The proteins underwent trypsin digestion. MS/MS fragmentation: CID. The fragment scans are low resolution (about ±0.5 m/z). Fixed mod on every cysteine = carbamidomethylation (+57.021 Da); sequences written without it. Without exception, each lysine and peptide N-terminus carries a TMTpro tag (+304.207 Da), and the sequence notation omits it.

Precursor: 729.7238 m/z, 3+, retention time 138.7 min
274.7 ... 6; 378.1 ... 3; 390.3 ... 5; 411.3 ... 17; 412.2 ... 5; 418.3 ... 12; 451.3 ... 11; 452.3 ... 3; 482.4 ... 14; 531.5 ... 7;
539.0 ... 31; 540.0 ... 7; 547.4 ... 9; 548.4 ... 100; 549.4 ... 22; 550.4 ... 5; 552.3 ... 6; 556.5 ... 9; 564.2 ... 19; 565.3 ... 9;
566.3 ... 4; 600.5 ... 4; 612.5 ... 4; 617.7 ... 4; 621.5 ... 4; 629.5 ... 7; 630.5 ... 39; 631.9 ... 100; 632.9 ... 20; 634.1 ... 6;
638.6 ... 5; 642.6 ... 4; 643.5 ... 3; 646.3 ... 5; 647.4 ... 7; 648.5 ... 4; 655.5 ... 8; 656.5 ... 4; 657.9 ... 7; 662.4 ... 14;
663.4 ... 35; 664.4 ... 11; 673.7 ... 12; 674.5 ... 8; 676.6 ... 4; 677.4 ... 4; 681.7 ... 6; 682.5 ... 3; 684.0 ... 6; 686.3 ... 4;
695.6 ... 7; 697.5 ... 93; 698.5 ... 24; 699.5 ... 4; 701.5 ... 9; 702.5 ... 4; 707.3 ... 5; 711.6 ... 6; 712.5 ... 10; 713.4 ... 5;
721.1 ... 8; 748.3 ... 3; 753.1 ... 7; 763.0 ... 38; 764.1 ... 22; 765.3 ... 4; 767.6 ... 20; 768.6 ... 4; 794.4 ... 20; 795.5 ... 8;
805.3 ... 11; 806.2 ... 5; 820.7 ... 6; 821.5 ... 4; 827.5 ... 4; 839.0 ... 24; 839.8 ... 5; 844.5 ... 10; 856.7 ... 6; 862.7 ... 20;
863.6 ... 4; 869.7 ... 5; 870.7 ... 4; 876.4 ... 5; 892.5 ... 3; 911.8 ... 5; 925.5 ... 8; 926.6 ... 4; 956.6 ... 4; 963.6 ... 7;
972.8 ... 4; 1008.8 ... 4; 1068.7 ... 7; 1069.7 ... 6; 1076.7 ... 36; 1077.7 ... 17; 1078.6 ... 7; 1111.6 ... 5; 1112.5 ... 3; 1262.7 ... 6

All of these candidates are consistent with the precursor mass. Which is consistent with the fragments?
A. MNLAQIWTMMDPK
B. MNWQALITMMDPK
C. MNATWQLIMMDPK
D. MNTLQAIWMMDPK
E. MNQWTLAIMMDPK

D: MNTLQAIWMMDPK. Match counts for b and y ions: 11 for A, 10 for B, 10 for C, 19 for D and 11 for E.

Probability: 99%
Ion assignments: 631.9 [b8(2+)], 548.4 [y2], 697.5 [b9(2+)], 763.0 [b10(2+)], 1076.7 [b7], 663.4 [y3], 539.0 [b7(2+)], 549.4 [y2 iso1], 794.4 [y4], 1077.7 [b7 iso1], 482.4 [b6(2+)], 451.3 [y1], 664.4 [y3 iso1], 712.5 [y9(2+)], 556.5 [y6(2+)], 547.4 [y6-18(2+)], 925.5 [y5], 795.5 [y4 iso1], 963.6 [b6], 1262.7 [b8], 1111.6 [y6], 646.3 [y3-17], 876.4 [y12(2+)], 926.6 [y5 iso1], 892.5 [b5], 452.3 [y1 iso1], 1112.5 [y6 iso1]